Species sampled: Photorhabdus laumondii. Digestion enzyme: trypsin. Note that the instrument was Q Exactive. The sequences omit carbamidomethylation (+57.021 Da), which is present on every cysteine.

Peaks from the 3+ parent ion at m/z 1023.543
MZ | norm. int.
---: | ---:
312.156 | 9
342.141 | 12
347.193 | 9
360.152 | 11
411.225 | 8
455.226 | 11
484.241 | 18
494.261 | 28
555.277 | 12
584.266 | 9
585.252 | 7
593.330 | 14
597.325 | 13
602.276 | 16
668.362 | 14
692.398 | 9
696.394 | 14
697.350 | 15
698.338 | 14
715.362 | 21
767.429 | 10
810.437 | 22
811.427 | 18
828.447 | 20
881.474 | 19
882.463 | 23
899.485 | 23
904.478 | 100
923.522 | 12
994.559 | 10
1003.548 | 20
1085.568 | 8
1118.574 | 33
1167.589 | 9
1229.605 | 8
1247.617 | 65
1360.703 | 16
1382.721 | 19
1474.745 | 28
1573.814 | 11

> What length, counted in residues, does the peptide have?
The peptide has 29 residues.

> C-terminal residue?
Lysine, i.e. K.

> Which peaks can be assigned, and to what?
int. DVP 312.156; b4-H2O+ 342.141; y3+ 347.193; b4+ 360.152; int. VPDV 411.225; b5-H2O+ 455.226; int. PLSGE 484.241; y4+ 494.261; b6-H2O+ 584.266; b6-NH3+ 585.252; y5+ 593.330; int. PLSGEI 597.325; b6+ 602.276; y6+ 692.398; b7-H2O+ 697.350; b7-NH3+ 698.338; b7+ 715.362; b8-H2O+ 810.437; b8-NH3+ 811.427; b8+ 828.447; b9-H2O+ 881.474; b9-NH3+ 882.463; b9+ 899.485; y8+ 904.478; y9+ 1003.548; y20++ 1085.568; y10+ 1118.574; y11-H2O+ 1229.605; y11+ 1247.617; y12+ 1360.703; b14+ 1382.721; y13+ 1474.745; y14+ 1573.814

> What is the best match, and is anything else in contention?
NSGTIEIIAPLSGEIVNIEDVPDVVFAEK
Confidence: high

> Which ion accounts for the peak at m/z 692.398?
m/z 692.398 is labelled y6+, which refers to the last 6 residues (VVFAEK), charge 1+.

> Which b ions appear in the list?
b4, b6, b7, b8, b9 and b14.

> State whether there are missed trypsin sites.
No site was missed.